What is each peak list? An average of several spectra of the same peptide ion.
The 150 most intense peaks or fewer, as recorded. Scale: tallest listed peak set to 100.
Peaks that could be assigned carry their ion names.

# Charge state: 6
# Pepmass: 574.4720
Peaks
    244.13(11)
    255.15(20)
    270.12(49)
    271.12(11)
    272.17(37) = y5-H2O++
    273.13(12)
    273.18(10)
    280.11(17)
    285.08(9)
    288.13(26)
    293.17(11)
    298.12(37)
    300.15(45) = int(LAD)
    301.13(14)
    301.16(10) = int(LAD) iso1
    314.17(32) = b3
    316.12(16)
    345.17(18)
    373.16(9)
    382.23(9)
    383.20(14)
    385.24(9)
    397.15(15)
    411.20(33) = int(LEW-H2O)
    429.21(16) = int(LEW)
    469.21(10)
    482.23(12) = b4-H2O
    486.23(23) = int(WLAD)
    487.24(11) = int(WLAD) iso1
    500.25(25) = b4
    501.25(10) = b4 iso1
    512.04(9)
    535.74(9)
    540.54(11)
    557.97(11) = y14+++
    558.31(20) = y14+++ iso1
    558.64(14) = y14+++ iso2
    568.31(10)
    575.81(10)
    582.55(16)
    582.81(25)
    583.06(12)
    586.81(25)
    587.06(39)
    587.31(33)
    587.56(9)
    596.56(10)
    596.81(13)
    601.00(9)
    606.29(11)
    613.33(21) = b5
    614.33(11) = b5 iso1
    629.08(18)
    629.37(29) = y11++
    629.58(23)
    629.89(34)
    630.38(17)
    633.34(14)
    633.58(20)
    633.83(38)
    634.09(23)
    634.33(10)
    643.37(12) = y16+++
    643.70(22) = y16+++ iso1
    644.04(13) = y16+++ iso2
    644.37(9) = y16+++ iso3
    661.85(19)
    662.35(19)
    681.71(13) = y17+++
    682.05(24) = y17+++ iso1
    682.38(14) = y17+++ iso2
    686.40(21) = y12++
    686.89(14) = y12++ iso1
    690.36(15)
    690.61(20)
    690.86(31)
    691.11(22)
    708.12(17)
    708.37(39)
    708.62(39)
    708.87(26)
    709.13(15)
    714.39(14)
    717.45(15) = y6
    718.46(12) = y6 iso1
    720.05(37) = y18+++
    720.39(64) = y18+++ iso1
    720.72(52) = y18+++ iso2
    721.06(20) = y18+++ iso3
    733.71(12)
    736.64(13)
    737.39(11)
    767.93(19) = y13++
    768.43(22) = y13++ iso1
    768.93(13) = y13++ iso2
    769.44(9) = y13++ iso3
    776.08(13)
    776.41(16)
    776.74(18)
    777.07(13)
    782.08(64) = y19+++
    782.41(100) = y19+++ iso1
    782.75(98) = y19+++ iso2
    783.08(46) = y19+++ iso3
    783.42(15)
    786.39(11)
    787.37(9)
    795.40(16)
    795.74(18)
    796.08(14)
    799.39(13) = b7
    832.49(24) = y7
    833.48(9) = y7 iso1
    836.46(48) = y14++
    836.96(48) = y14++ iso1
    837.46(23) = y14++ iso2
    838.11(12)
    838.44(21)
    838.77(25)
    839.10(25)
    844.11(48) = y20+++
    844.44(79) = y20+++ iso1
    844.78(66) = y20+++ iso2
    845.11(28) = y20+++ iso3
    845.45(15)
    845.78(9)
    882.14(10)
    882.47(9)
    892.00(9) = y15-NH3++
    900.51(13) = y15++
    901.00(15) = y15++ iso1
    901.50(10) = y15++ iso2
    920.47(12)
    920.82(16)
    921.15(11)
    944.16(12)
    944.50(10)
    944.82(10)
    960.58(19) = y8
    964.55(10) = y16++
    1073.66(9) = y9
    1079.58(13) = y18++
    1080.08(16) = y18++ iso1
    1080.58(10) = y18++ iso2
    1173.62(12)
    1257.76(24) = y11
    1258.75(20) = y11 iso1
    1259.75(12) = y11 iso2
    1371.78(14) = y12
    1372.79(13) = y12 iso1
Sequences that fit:
  ALEWLADIWWDDKKHYNPSLKDRLTISK	99%
Modifications: none; Elemental formula: C160H241N41O44; Calculated monoisotopic mass: 3440.7881 Da; Share of listed intensity explained: 54%

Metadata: Fragmentation method: HCD.